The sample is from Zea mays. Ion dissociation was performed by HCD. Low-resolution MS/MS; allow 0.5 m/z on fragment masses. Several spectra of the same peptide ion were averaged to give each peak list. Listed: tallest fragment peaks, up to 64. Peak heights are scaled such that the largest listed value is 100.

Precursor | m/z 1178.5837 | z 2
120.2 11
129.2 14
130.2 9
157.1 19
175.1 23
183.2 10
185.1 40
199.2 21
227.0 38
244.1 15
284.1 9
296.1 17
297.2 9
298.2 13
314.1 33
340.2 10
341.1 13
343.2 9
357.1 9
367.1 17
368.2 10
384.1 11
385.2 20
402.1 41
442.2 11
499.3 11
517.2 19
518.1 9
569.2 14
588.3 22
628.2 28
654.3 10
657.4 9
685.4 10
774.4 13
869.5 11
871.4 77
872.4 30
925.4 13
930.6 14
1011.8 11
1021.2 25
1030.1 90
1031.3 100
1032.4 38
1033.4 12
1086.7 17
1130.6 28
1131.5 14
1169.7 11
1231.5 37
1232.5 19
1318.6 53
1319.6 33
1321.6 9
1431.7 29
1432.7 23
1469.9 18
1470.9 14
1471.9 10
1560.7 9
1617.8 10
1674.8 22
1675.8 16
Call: ALLPESAGGELSTVC[+57.0215]PWADQVR
Probability: 99%
Chemical formula: C102H162N28O34S; Calculated monoisotopic mass: 2355.1529 Da; Matched intensity: 66%
Fragment matches:
1031.3,y8
1030.1,y19++
871.4,y7
1318.6,y11
402.1,y3
185.1,b2
1032.4,y8 isotope
1231.5,y10
1319.6,y11 isotope
872.4,y7 isotope
1431.7,y12
1130.6,y9
1432.7,y12 isotope
175.1,y1
588.3,y5
1674.8,y15
385.2,y3-NH3
517.2,y4
157.1,a2 or y1-H2O
1232.5,y10 isotope
1086.7,y20++
1675.8,y15 isotope
1131.5,y9 isotope
298.2,b3
774.4,y6
925.4,b10
1169.7,p-H2O++
384.1,y3-H2O
499.3,y4-H2O
1617.8,y14
654.3,a7
1560.7,y13